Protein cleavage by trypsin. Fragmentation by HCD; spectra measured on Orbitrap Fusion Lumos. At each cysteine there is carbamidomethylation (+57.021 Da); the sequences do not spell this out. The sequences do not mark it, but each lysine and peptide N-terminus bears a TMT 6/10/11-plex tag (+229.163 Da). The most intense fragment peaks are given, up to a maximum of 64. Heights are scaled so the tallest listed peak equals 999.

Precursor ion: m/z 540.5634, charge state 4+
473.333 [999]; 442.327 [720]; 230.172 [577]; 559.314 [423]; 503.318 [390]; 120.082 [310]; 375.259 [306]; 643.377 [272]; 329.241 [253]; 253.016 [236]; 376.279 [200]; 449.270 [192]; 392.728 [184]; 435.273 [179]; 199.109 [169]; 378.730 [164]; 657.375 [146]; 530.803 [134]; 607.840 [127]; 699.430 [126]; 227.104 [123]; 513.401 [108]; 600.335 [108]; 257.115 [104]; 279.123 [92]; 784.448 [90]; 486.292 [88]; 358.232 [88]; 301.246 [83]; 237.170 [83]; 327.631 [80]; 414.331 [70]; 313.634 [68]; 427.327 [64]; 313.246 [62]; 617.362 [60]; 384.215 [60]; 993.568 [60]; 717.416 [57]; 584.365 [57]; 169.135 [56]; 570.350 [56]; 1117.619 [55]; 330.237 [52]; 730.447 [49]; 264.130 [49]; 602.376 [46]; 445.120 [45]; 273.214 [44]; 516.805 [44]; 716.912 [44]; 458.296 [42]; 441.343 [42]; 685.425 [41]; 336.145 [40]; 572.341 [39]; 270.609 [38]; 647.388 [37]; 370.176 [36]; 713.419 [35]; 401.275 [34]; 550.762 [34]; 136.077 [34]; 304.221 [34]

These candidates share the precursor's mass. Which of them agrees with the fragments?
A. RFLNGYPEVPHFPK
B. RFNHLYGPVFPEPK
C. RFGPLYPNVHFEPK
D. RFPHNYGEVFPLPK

The peptide is RFNHLYGPVFPEPK (B).

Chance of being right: 0.99
Peak identities: y1 at 376.279 | y2 at 473.333 | y2^2+ at 237.170 | y3 at 602.376 | y4 at 699.430 | b3 at 647.388 | b4 at 784.448 | b4^2+ at 392.728 | b5^2+ at 449.270 | b6^2+ at 530.803 | b7 at 1117.619 | b7^2+ at 559.314 | b8^2+ at 607.840 | b9^2+ at 657.375 | y3-18 at 584.365 | b4-17^2+ at 384.215 | imm F at 120.082 | imm Y at 136.077 | cleaved tag at 230.172